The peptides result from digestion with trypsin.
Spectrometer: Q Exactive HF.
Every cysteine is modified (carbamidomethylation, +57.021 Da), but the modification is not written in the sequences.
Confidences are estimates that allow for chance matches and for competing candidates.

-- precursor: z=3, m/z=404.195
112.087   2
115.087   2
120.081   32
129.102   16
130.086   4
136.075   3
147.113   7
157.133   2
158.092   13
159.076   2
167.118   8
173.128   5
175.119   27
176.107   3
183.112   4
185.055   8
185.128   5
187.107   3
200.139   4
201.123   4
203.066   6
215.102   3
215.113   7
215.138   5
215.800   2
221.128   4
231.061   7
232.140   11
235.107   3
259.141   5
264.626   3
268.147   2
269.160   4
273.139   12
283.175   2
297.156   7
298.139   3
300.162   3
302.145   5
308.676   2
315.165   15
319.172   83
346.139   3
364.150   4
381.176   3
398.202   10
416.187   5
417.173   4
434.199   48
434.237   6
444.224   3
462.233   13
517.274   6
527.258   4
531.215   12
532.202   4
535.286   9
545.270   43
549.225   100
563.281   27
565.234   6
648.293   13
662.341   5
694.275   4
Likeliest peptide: KAN[+0.9840]FTVDDSGR
Confidence: secure
Lower-ranked matches: none found
Modifications: deamidation on N3
Share of listed intensity explained: 82%
Backbone bonds with an ion: 9 of 10
Species: Stylophora pistillata
Neutral mass: 1209.563 Da
Fragment ions: y1 (175.119); y2 (232.140); y3 (319.172); y4 (434.199); y5 (549.225); y6 (648.293); b2 (200.139); b3 (315.165); b4 (462.233); b5 (563.281); y1-NH3 (158.092); y2-NH3 (215.113); y3-NH3 (302.145); y4-H2O (416.187); y4-NH3 (417.173); y5-H2O (531.215); y5-NH3 (532.202); b2-NH3 (183.112); b3-H2O (297.156); b3-NH3 (298.139); b4-H2O (444.224); b5-H2O (545.270); b5-H2O^2+ (273.139); a4 (434.237); a5 (535.286); internal TV-CO (173.128); internal DS-H2O (185.055); internal VD-CO (187.107); internal TV (201.123); internal DS (203.066); internal VD (215.102); internal DD (231.061); internal N[+0.9840]FT-H2O (346.139); internal N[+0.9840]FT (364.150); R-NH3 immonium (112.087); F immonium (120.081)